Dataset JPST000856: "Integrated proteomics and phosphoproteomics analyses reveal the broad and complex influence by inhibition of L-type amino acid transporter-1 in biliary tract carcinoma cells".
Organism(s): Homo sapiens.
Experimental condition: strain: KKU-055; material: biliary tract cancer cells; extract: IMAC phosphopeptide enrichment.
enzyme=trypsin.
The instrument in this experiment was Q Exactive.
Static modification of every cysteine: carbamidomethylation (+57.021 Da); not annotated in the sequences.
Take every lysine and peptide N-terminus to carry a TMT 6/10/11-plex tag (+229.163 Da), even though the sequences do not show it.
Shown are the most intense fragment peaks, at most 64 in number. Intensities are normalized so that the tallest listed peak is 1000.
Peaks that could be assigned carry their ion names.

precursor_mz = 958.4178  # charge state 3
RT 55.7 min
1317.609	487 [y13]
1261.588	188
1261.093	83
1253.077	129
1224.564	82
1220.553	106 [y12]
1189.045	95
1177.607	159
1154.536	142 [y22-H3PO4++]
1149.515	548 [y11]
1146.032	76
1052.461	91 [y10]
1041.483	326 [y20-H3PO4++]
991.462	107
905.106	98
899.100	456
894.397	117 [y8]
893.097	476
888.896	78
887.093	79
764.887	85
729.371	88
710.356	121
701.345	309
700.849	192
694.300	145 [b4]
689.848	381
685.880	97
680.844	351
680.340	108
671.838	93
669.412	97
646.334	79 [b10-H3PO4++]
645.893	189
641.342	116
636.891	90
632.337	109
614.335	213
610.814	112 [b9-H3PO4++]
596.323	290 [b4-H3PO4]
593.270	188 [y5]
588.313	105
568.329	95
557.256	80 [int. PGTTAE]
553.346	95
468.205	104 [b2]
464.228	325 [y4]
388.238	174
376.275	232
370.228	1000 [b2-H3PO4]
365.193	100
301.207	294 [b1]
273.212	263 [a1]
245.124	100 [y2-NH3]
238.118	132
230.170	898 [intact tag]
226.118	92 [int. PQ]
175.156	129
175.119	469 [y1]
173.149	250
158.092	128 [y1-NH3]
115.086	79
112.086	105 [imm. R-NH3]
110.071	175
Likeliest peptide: AS[Phospho]PEPQRENAS[Phospho]PAPGTTAEEAMSR (very strong, 99%)
Modifications: phosphorylation on S2 and phosphorylation on S11 | Chemical formula: C108[13C]4H184N33[15N]O48P2S | Theoretical neutral mass: 2872.2303 Da | Explained intensity: 51% | Bond coverage: 11 of 23 | Source protein: Large proline-rich protein BAG6 (BAG6, P46379) | Residues: 963-986 | Order not fixed by the main ion series: P3-E4, P5-S11, G15-T16, T17-E19, A21-S23